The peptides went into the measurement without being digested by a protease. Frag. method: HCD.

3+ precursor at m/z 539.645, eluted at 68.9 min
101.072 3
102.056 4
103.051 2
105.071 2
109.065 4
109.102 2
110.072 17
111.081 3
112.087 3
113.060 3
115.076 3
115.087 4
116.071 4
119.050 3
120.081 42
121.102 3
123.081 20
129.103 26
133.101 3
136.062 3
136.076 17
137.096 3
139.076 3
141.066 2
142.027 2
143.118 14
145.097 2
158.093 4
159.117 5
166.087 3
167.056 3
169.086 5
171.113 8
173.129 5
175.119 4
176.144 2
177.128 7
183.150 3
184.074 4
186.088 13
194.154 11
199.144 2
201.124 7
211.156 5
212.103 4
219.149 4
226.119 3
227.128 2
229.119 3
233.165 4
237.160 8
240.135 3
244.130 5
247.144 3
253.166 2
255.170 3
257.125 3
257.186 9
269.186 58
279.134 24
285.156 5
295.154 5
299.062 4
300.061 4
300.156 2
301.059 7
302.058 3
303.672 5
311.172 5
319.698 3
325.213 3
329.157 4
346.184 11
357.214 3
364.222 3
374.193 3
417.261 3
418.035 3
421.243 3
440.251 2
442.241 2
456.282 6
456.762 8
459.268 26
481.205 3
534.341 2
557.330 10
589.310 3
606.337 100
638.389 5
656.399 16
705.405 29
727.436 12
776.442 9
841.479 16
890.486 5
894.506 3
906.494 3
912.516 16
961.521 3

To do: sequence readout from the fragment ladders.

The neutral mass of the precursor (m/z 539.645, 3+) is 1615.913 Da.

The y series goes from the C-terminus, and its starting value is water plus a proton (19.018):
y 346.184: +327.166 = a gap that this step does not resolve
y 459.268: +113.084 = L/I
y 606.337: +147.069 = F
y 705.405: +99.068 = V
y 776.442: +71.037 = A
y 890.486: +114.044 = N
y 961.521: +71.035 = A
Spacing between the final y ion and MH+: 655.40 = a gap that this step does not resolve

The b ions, taken from the N-terminus, build up from a proton (1.007):
b2 244.130: +243.123 = possibly D + K, or R + S (order not shown)
b3 357.214: +113.084 = L/I
b4 456.282: +99.068 = V
b5 557.330: +101.048 = T
b6 656.399: +99.069 = V
b7 727.436: +71.037 = A
b8 841.479: +114.043 = N
b9 912.516: +71.037 = A

Together the steps give (243.123 Da)LVTVANAVFL(327.166 Da), with each open stretch written as its mass. L stands for leucine or isoleucine, which have the same mass.

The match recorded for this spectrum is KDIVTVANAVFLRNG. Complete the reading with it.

243.123 = KD (calculated 243.122)
327.166 = RNG (calculated 327.166)
The peptide's calculated mass is 1615.905 Da.

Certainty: 0.99
What each peak is:
| m/z | ion |
|---|---|
| 112.087 | immonium R-NH3 |
| 120.081 | immonium F |
| 143.118 | int VA-CO |
| 158.093 | int AN-CO |
| 171.113 | int VA |
| 173.129 | int VT-CO |
| 186.088 | int AN |
| 201.124 | int VT |
| 219.149 | int VF-CO |
| 226.119 | b2-H2O |
| 229.119 | int DI |
| 244.130 | b2 |
| 247.144 | int VF |
| 257.125 | int ANA |
| 285.156 | int VAN |
| 303.672 | y5^2+ |
| 319.698 | b6-H2O^2+ |
| 329.157 | y3-NH3 |
| 346.184 | y3 |
| 357.214 | b3 |
| 364.222 | b7^2+ |
| 417.261 | int FLR |
| 421.243 | b8^2+ |
| 442.241 | y4-NH3 |
| 456.282 | b4 |
| 456.762 | b9^2+ |
| 459.268 | y4 |
| 557.330 | b5 |
| 589.310 | y5-NH3 |
| 606.337 | y5 |
| 638.389 | b6-H2O |
| 656.399 | b6 |
| 705.405 | y6 |
| 727.436 | b7 |
| 776.442 | y7 |
| 841.479 | b8 |
| 890.486 | y8 |
| 894.506 | b9-H2O |
| 912.516 | b9 |
| 961.521 | y9 |